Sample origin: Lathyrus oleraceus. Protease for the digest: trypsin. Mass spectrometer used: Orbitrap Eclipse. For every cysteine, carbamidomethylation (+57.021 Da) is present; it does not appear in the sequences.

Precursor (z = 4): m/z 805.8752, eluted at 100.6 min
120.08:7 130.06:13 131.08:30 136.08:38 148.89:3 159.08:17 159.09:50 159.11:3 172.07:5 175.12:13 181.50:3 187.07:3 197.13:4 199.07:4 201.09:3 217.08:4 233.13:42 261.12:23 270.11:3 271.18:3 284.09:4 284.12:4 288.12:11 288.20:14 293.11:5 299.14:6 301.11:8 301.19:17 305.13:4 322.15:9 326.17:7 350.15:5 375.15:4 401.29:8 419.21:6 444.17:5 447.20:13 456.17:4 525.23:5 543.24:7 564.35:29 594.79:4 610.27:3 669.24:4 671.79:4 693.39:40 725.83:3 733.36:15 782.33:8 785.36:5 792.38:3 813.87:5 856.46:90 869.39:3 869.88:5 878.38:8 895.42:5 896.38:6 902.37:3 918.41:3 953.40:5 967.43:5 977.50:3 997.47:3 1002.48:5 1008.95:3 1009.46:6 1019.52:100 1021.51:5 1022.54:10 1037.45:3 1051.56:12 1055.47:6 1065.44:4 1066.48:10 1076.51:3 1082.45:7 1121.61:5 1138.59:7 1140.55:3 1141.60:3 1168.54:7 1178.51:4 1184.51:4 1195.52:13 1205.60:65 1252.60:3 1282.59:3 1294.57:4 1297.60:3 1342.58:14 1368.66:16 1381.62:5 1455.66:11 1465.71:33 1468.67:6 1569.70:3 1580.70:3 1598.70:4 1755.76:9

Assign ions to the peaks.
175.12	y(1) +R
288.20	y(2) +I
401.29	y(3) +L
564.35	y(4) +Y
693.39	y(5) +E
856.46	y(6) +Y
1019.52	y(7) +Y
1205.60	y(8) +W
1368.66	y(9) +Y
1465.71	y(10) +P
733.36	y(10)++
159.08	b(2) +SA
288.12	b(3) +E
375.15	b(4) +S
997.47	b(10)
1342.58	b(13) +TDE
671.79	b(13)++
1455.66	b(14) +I
1569.70	b(15) +N
785.36	b(15)++
813.87	b(16)++ +G
1755.76	b(17) +E
878.38	b(17)++
271.18	y(2)-NH3
594.79	y(8)-NH3++
270.11	b(3)-H2O
444.17	b(5)-H2O
543.24	b(6)-H2O
1195.52	b(12)-H2O
131.08	a(2)
172.07	int(NG)
187.07	int(DA)
199.07	int(ES-H2O)
201.09	int(AE)
217.08	int(ES)
233.13	int(PY-CO)
261.12	int(PY)
284.12	int(GEP)
293.11	int(YE)
301.11	int(NGE)
322.15	int(YW-CO)
350.15	int(YW)
447.20	int(PYW)
456.17	int(YYE)
610.27	int(PYWY)
902.37	int(PYWYYE)
136.08	imm(Y)
159.09	imm(W)

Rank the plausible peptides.
SAESSVLDAHTDEINGEPYWYYEYLIR (0.99)

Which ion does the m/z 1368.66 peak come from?
The peak at m/z 1368.66 belongs to y(9), i.e. the last 9 residues (YWYYEYLIR), charge 1+.

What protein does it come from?
PsbP domain-containing protein 5 (KIW84_050957, A0A9D5AFB2, Pisum sativum), residues 374 to 400.